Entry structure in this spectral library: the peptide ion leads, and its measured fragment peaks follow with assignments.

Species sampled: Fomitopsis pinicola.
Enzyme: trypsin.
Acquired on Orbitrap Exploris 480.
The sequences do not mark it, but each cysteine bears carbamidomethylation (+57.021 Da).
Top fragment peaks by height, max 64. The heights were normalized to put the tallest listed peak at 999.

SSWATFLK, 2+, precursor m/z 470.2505
mz=226.560; relInt=999
mz=159.092; relInt=601; annotation=W immonium
mz=120.081; relInt=455; annotation=F immonium
mz=147.076; relInt=319; annotation=a2
mz=579.354; relInt=305; annotation=y5
mz=129.102; relInt=270; annotation=y1-H2O
mz=226.528; relInt=246
mz=531.324; relInt=194
mz=175.119; relInt=191
mz=765.431; relInt=188; annotation=y6
mz=302.150; relInt=153; annotation=internal-ATF-H2O
mz=147.113; relInt=145; annotation=y1
mz=129.066; relInt=139
mz=508.314; relInt=129; annotation=y4
mz=175.072; relInt=112; annotation=b2
mz=374.707; relInt=111; annotation=y6-NH3^2+
mz=559.769; relInt=111
mz=130.086; relInt=108; annotation=y1-NH3
mz=444.292; relInt=104
mz=170.061; relInt=95
mz=260.196; relInt=87; annotation=y2
mz=288.204; relInt=78
mz=320.159; relInt=71; annotation=internal-ATF
mz=187.088; relInt=71
mz=246.125; relInt=65
mz=130.065; relInt=63
mz=249.124; relInt=60; annotation=internal-TF
mz=373.676; relInt=55
mz=545.771; relInt=53
mz=232.226; relInt=52
mz=315.112; relInt=52
Reliability: firm

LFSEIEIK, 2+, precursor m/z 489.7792
mz=120.081; relInt=999; annotation=F immonium
mz=442.278; relInt=966
mz=233.165; relInt=636; annotation=a2
mz=418.996; relInt=535
mz=718.396; relInt=429; annotation=y6
mz=226.536; relInt=323
mz=400.985; relInt=317
mz=129.102; relInt=304; annotation=y1-H2O
mz=200.140; relInt=293
mz=226.568; relInt=293
mz=221.643; relInt=282
mz=796.453; relInt=268
mz=459.210; relInt=244; annotation=internal-SEIE
mz=260.198; relInt=241; annotation=y2
mz=175.119; relInt=222
mz=183.149; relInt=211
mz=865.467; relInt=189; annotation=y7
mz=749.431; relInt=150
mz=345.225; relInt=142
mz=217.083; relInt=139
mz=147.113; relInt=130; annotation=y1
mz=167.056; relInt=125
mz=401.983; relInt=124
mz=927.504; relInt=122
mz=371.229; relInt=122; annotation=y3-H2O
mz=541.345; relInt=115
mz=187.144; relInt=113
mz=636.344; relInt=109
mz=397.209; relInt=102
mz=232.140; relInt=95
mz=330.166; relInt=91; annotation=internal-SEI
mz=211.144; relInt=90
mz=261.159; relInt=88; annotation=b2
mz=243.134; relInt=79
mz=528.245; relInt=76
mz=228.135; relInt=75
mz=502.323; relInt=69; annotation=y4
mz=149.045; relInt=65
mz=425.253; relInt=64
mz=656.352; relInt=60
mz=130.086; relInt=55; annotation=y1-NH3
mz=372.174; relInt=55; annotation=internal-EIE
mz=725.412; relInt=54
mz=210.027; relInt=54
mz=312.154; relInt=52; annotation=internal-SEI-H2O
mz=130.606; relInt=51
mz=396.538; relInt=49
mz=305.852; relInt=46
mz=141.287; relInt=44
Reliability: firm